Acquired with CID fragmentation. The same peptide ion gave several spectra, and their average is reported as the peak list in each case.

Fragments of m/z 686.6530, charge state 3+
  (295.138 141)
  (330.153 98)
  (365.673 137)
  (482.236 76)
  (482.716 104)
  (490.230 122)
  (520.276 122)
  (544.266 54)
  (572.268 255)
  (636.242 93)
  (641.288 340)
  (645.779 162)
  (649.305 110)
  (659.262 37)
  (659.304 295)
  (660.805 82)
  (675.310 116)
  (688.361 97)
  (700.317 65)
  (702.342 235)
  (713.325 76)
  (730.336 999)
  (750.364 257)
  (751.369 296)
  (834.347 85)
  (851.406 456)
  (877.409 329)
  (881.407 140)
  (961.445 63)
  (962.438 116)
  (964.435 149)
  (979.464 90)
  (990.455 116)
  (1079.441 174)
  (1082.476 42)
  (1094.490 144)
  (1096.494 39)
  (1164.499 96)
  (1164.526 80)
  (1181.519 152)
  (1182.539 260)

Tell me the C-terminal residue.
It is lysine (K).

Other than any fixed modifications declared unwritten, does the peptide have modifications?
No, there is none to report.

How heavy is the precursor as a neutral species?
Neutral mass = 3 × (m/z − 1.00728) = 2056.937 Da.

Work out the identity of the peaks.
ion	m/z
y4	520.276
y5 +E	649.305
y6 +T	750.364
y7 +T	851.406
y8 +Q	979.464
y8++	490.230
y9 +D	1094.490
y10 +S	1181.519
y12++ +AF	700.317
b5	572.268
b6 +S	659.304
b6++	330.153
b7 +A	730.336
b7++	365.673
b8 +F	877.409
b9 +S	964.435
b9++	482.716
b10 +D	1079.441
b15++	834.347
y8-H2O	961.445
y8-NH3	962.438
y10-NH3	1164.499
b6-H2O	641.288
b7-NH3	713.325
b12-H2O++	645.779
a7	702.342

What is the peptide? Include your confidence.
* RDNSVSAFSDQTTEEIMK (confident, 99%)

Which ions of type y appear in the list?
y4, y5, y6, y7, y8, y9, y10 and y12.

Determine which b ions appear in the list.
b5, b6, b7, b8, b9, b10 and b15.